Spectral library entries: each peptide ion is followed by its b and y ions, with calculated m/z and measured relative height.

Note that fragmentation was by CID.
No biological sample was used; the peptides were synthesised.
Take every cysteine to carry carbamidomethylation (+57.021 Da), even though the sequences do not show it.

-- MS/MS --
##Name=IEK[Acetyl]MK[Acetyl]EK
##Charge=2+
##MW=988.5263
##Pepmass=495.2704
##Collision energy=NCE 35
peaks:
147.113; 3 <y1>,
243.134; 27 <b2>,
374.207; 40 <y5^2>,
413.239; 42 <b3>,
422.218; 2 <b6^2>,
438.728; 27 <y6^2>,
446.261; 21 <y3>,
544.280; 8 <b4>,
577.301; 51 <y4>,
714.385; 1 <b5>,
747.407; 100 <y5>,
843.428; 15 <b6>,
876.450; 9 <y6>

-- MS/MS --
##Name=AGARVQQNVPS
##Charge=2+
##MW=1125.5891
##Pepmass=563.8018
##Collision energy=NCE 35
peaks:
203.103; 30 <y2>,
302.171; 1 <y3>,
413.220; 4 <b8^2>,
455.272; 1 <b5>,
462.754; 31 <b9^2>,
499.773; 2 <y9^2>,
511.281; 15 <b10^2>,
528.283; 5 <y10^2>,
544.273; 3 <y5>,
583.331; 3 <b6>,
711.390; 2 <b7>,
825.433; 3 <b8>,
924.501; 100 <b9>

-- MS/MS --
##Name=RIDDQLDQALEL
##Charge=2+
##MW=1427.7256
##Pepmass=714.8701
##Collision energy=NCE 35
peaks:
261.145; 4 <y2>,
374.229; 2 <y3>,
385.219; 2 <b3>,
445.266; 4 <y4>,
492.741; 2 <b8^2>,
500.246; 2 <b4>,
528.259; 19 <b9^2>,
573.324; 5 <y5>,
584.801; 40 <b10^2>,
628.305; 4 <b5>,
649.323; 100 <b11^2>,
688.351; 8 <y6>,
741.389; 7 <b6>,
801.435; 2 <y7>,
856.416; 5 <b7>,
984.474; 9 <b8>,
1055.512; 15 <b9>,
1168.596; 28 <b10>,
1297.638; 1 <b11>

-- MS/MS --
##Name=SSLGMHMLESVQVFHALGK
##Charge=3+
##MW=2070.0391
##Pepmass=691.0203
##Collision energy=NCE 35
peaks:
204.134; 2 <y2>,
317.218; 7 <y3>,
336.695; 4 <y6^2>,
345.177; 2 <b4>,
386.229; 5 <y7^2>,
388.255; 10 <y4>,
450.259; 15 <y8^2>,
476.217; 3 <b5>,
493.725; 2 <b9^2>,
499.793; 6 <y9^2>,
525.314; 20 <y5>,
537.241; 8 <b10^2>,
543.309; 14 <y10^2>,
586.776; 9 <b11^2>,
607.830; 4 <y11^2>,
613.276; 8 <b6>,
650.805; 15 <b12^2>,
664.372; 9 <y12^2>,
672.383; 57 <y6>,
700.339; 5 <b13^2>,
729.892; 19 <y13^2>,
744.317; 7 <b7>,
771.451; 53 <y7>,
773.873; 4 <b14^2>,
798.422; 65 <y14^2>,
842.403; 13 <b15^2>,
857.401; 11 <b8>,
863.942; 24 <y15^2>,
877.921; 21 <b16^2>,
892.453; 100 <y16^2>,
899.510; 47 <y8>,
934.463; 42 <b17^2>,
948.995; 29 <y17^2>,
962.974; 17 <b18^2>,
986.443; 17 <b9>,
992.511; 3 <y18^2>,
998.578; 3 <y9>,
1073.475; 19 <b10>,
1085.610; 5 <y10>,
1172.544; 10 <b11>,
1214.653; 2 <y11>,
1300.602; 4 <b12>,
1327.737; 2 <y12>,
1399.671; 2 <b13>,
1546.739; 2 <b14>

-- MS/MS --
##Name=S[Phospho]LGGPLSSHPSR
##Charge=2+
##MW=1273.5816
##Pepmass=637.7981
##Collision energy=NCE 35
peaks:
262.151; 5 <y2>,
281.090; 3 <b2>,
338.111; 5 <b3>,
359.204; 71 <y3>,
395.133; 4 <b4>,
440.735; 30 <y8^2>,
469.246; 84 <y9^2>,
492.185; 4 <b5>,
496.263; 20 <y4>,
497.757; 100 <y10^2>,
507.226; 21 <b10^2>,
550.742; 5 <b11^2>,
554.299; 82 <y11^2>,
583.295; 36 <y5>,
605.269; 21 <b6>,
670.327; 39 <y6>,
692.302; 2 <b7>,
783.411; 6 <y7>,
880.464; 20 <y8>,
916.392; 24 <b9>,
937.485; 19 <y9>,
994.506; 2 <y10>,
1013.445; 2 <b10>,
1100.477; 2 <b11>

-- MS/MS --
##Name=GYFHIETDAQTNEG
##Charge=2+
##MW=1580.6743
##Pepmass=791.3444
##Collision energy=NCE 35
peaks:
319.125; 3 <y3>,
420.173; 9 <y4>,
424.701; 1 <b7^2>,
482.214; 1 <b8^2>,
505.219; 2 <b4>,
517.733; 2 <b9^2>,
548.231; 7 <y5>,
581.762; 5 <b10^2>,
607.768; 3 <y11^2>,
618.303; 4 <b5>,
619.268; 9 <y6>,
632.286; 5 <b11^2>,
681.302; 5 <y12^2>,
689.307; 13 <b12^2>,
734.295; 5 <y7>,
747.346; 20 <b6>,
753.828; 100 <b13^2>,
762.834; 12 <y13^2>,
835.343; 7 <y8>,
848.394; 6 <b7>,
963.421; 12 <b8>,
964.385; 8 <y9>,
1034.458; 17 <b9>,
1077.469; 2 <y10>,
1162.516; 32 <b10>,
1263.564; 10 <b11>,
1377.607; 5 <b12>

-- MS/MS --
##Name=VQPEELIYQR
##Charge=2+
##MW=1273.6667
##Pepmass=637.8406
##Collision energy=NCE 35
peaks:
228.134; 23 <b2>,
303.178; 2 <y2>,
466.241; 10 <y3>,
524.277; 100 <y8^2>,
579.325; 5 <y4>,
583.272; 1 <b5>,
588.306; 2 <y9^2>,
692.409; 3 <y5>,
696.356; 3 <b6>,
809.440; 6 <b7>,
821.452; 3 <y6>,
1047.547; 98 <y8>,
1100.562; 1 <b9>

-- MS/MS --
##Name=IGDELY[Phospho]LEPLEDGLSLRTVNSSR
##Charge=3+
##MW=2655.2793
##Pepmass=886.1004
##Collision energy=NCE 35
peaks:
286.140; 3 <b3>,
349.183; 1 <y3>,
410.225; 1 <y7^2>,
415.182; 7 <b4>,
463.226; 1 <y4>,
510.283; 8 <y9^2>,
528.266; 5 <b5>,
566.825; 1 <y10^2>,
595.336; 49 <y11^2>,
652.849; 16 <y12^2>,
663.342; 4 <y6>,
717.371; 10 <y13^2>,
771.296; 13 <b6>,
773.913; 5 <y14^2>,
819.443; 3 <y7>,
822.439; 100 <y15^2>,
932.527; 1 <y8>,
943.503; 79 <y17^2>,
997.480; 1 <b17^2>,
1013.423; 16 <b8>,
1065.017; 38 <y18^2>,
1097.538; 2 <b19^2>,
1110.475; 1 <b9>,
1121.559; 39 <y19^2>,
1186.081; 2 <y20^2>,
1189.665; 4 <y11>,
1241.591; 1 <b22^2>,
1243.594; 2 <y21^2>,
1272.105; 7 <y22^2>,
1352.602; 1 <b11>,
1467.629; 2 <b12>

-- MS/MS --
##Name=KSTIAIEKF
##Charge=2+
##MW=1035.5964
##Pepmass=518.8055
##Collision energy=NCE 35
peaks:
166.086; 27 <y1>,
215.637; 1 <b4^2>,
216.134; 6 <b2>,
294.181; 30 <y2>,
304.176; 2 <y5^2>,
317.182; 3 <b3>,
360.718; 2 <y6^2>,
372.219; 4 <b7^2>,
411.242; 2 <y7^2>,
423.224; 22 <y3>,
430.266; 15 <b4>,
436.266; 22 <b8^2>,
454.758; 10 <y8^2>,
501.303; 62 <b5>,
536.308; 12 <y4>,
607.345; 38 <y5>,
614.387; 52 <b6>,
720.429; 18 <y6>,
743.430; 100 <b7>,
821.477; 29 <y7>,
871.525; 58 <b8>,
908.509; 100 <y8>

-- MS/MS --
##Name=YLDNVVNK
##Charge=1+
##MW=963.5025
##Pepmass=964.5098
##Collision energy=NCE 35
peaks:
277.155; 2 <b2>,
360.224; 42 <y3>,
392.182; 12 <b3>,
459.293; 19 <y4>,
506.225; 22 <b4>,
573.336; 100 <y5>,
605.293; 91 <b5>,
688.362; 43 <y6>,
704.361; 59 <b6>,
801.446; 40 <y7>,
818.404; 35 <b7>

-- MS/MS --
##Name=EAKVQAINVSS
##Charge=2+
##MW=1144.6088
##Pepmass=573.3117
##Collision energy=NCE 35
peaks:
193.082; 21 <y2>,
201.087; 13 <b2>,
292.150; 7 <y3>,
314.177; 3 <b6^2>,
329.182; 7 <b3>,
370.719; 8 <b7^2>,
406.193; 100 <y4>,
427.740; 13 <b8^2>,
428.250; 13 <b4>,
473.272; 8 <y9^2>,
477.274; 68 <b9^2>,
508.790; 8 <y10^2>,
519.277; 14 <y5>,
520.790; 62 <b10^2>,
556.309; 70 <b5>,
590.314; 14 <y6>,
627.346; 14 <b6>,
718.373; 58 <y7>,
740.430; 89 <b7>,
817.441; 8 <y8>,
854.473; 17 <b8>,
945.536; 3 <y9>,
953.541; 39 <b9>

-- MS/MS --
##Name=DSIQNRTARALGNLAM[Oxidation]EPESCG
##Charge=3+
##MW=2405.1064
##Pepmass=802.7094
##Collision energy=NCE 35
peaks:
236.070; 2 <y2>,
323.102; 5 <y3>,
443.723; 1 <b8^2>,
452.145; 1 <y4>,
521.773; 4 <b9^2>,
549.197; 27 <y5>,
557.292; 4 <b10^2>,
558.252; 2 <b5>,
613.834; 21 <b11^2>,
642.344; 8 <b12^2>,
678.240; 10 <y6>,
699.366; 16 <b13^2>,
714.353; 3 <b6>,
755.908; 31 <b14^2>,
760.845; 4 <y14^2>,
791.426; 22 <b15^2>,
825.275; 8 <y7>,
846.888; 2 <y16^2>,
864.944; 41 <b16^2>,
896.312; 10 <y8>,
924.938; 1 <y17^2>,
929.465; 100 <b17^2>,
977.992; 1 <b18^2>,
981.960; 2 <y18^2>,
1009.396; 5 <y9>,
1042.539; 42 <b9>,
1045.989; 4 <y19^2>,
1086.029; 30 <b20^2>,
1123.439; 2 <y10>,
1180.461; 4 <y11>,
1293.545; 1 <y12>

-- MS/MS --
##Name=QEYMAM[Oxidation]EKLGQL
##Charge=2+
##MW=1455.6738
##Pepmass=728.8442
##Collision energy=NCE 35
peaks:
258.108; 4 <b2>,
260.160; 5 <y2>,
317.182; 5 <y3>,
421.172; 8 <b3>,
430.266; 9 <y4>,
453.242; 2 <y8^2>,
514.215; 4 <b8^2>,
552.212; 17 <b4>,
558.361; 27 <y5>,
570.757; 9 <b9^2>,
599.268; 9 <b10^2>,
600.294; 22 <y10^2>,
623.249; 18 <b5>,
663.297; 100 <b11^2>,
664.815; 18 <y11^2>,
687.404; 18 <y6>,
770.285; 17 <b6>,
834.439; 26 <y7>,
899.327; 21 <b7>,
905.476; 56 <y8>,
1027.422; 26 <b8>,
1036.517; 26 <y9>,
1140.506; 31 <b9>,
1197.528; 19 <b10>,
1199.580; 5 <y10>

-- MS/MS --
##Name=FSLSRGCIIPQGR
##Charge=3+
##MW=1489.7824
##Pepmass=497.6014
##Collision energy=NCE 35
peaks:
175.119; 1 <y1>,
229.130; 13 <y4^2>,
235.108; 7 <b2>,
285.672; 4 <y5^2>,
342.214; 1 <y6^2>,
360.199; 3 <y3>,
404.692; 3 <b7^2>,
422.229; 1 <y7^2>,
435.224; 4 <b4>,
450.740; 1 <y8^2>,
457.252; 100 <y4>,
461.234; 26 <b8^2>,
517.776; 41 <b9^2>,
528.790; 3 <y9^2>,
566.303; 2 <b10^2>,
570.336; 24 <y5>,
572.306; 23 <y10^2>,
591.325; 3 <b5>,
628.848; 49 <y11^2>,
630.332; 1 <b11^2>,
672.364; 18 <y12^2>,
683.420; 3 <y6>,
808.377; 1 <b7>,
921.461; 13 <b8>,
1034.545; 6 <b9>